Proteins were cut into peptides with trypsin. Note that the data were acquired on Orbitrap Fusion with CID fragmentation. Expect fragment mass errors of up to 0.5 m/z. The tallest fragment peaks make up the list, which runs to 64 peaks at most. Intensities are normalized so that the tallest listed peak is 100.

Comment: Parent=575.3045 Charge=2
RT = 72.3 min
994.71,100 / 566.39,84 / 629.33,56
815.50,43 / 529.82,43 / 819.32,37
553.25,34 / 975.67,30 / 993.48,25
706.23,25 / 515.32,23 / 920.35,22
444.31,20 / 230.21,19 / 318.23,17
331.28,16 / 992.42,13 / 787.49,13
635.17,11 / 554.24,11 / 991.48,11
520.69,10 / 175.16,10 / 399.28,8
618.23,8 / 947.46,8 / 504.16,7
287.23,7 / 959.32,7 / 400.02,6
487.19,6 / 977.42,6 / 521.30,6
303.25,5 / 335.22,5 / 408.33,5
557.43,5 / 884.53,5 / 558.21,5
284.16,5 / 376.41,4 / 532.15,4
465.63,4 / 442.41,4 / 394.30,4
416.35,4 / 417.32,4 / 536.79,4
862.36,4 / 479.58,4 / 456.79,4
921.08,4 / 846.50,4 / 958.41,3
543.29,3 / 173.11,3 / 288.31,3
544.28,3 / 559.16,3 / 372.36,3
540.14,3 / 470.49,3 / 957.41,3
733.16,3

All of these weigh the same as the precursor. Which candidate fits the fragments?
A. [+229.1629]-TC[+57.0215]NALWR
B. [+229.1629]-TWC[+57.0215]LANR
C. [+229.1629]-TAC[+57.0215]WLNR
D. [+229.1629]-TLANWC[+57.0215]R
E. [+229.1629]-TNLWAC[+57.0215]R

Option D: [+229.1629]-TLANWC[+57.0215]R. Matched b and y ion counts: 4 for A, 4 for B, 4 for C, 13 for D and 7 for E.

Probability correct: 0.99
Assigned peaks: 566.39 -> p-H2O 2+ | 629.33 -> b4 | 815.50 -> b5 | 819.32 -> y6 | 975.67 -> b6 | 706.23 -> y5 | 515.32 -> b3 | 444.31 -> b2 | 318.23 -> y4 2+ or y2-NH3 | 331.28 -> b1 | 787.49 -> a5 | 635.17 -> y4 | 175.16 -> y1 | 618.23 -> y4-NH3 | 947.46 -> a6 | 504.16 -> y3-NH3 | 487.19 -> a3 | 521.30 -> y3 | 303.25 -> a1 | 335.22 -> y2 | 416.35 -> a2 | 958.41 -> b6-NH3 | 957.41 -> b6-H2O